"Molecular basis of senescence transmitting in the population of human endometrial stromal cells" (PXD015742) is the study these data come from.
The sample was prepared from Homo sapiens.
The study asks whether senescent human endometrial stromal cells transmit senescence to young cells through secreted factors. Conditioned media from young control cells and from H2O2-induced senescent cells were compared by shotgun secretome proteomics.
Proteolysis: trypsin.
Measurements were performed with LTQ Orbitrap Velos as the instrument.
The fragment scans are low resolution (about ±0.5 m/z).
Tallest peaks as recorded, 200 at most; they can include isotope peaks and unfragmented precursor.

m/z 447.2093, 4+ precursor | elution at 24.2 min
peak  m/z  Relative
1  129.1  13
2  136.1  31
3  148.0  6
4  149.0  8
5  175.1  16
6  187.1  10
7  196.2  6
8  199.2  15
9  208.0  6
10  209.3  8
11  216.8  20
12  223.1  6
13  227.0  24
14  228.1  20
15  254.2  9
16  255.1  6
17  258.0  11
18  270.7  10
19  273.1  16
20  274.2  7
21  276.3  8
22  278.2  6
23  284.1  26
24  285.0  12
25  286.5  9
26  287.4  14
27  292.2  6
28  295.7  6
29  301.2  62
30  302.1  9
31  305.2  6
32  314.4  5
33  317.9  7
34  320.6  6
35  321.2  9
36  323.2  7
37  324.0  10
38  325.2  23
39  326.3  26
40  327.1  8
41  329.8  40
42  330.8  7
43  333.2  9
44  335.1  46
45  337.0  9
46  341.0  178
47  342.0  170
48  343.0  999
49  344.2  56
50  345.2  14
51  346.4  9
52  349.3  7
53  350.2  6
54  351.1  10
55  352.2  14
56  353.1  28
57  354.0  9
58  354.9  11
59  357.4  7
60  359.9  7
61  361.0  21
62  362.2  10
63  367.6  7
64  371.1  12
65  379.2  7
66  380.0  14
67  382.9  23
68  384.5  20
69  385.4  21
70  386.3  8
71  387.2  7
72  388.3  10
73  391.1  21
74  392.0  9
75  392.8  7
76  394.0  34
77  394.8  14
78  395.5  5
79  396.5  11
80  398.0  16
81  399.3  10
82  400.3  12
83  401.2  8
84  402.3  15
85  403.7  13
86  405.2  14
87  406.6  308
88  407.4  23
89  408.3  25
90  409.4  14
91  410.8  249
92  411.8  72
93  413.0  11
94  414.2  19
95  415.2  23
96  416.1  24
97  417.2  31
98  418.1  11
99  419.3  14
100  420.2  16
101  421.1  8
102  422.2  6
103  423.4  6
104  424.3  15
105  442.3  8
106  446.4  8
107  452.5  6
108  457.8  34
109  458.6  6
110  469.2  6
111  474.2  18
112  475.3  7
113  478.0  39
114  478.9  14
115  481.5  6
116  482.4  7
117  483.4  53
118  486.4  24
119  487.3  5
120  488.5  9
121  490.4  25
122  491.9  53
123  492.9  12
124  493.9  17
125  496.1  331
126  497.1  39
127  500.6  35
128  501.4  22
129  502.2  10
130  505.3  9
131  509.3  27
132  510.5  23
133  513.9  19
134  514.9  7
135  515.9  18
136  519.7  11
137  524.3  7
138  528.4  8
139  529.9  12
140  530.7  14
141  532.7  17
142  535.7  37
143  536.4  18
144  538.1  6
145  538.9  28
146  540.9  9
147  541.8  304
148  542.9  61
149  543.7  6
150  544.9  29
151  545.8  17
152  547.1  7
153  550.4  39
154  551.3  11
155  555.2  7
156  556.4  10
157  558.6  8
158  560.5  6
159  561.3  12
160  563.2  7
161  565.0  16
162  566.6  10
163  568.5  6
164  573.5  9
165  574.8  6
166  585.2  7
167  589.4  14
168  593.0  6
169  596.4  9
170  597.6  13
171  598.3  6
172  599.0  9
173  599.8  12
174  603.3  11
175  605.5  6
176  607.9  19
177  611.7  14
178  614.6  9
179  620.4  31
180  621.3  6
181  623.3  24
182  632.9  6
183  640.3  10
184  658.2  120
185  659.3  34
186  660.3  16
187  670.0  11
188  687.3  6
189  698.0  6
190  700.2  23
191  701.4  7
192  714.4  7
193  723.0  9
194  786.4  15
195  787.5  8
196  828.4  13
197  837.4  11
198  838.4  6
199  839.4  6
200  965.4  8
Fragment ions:
ion	m/z
y4	417.2
b3 +LVA	284.1
b4 +G	341.0
b7 +EMG	658.2
y4 13C	418.1
b7 13C	659.3
Ranking:
* LVAGEMGQNEPDQGGQR (0.99)
Formula: C71H116N24O28S; Calculated mass: 1784.8112 Da; Mass error: -1.7 ppm; Intensity explained: 7%; Cleavages seen: 4 of 16; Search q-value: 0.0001; Species: Homo sapiens; Residues the ladder does not order: L1-A3, E5-G7, Q8-Q13, G14-R17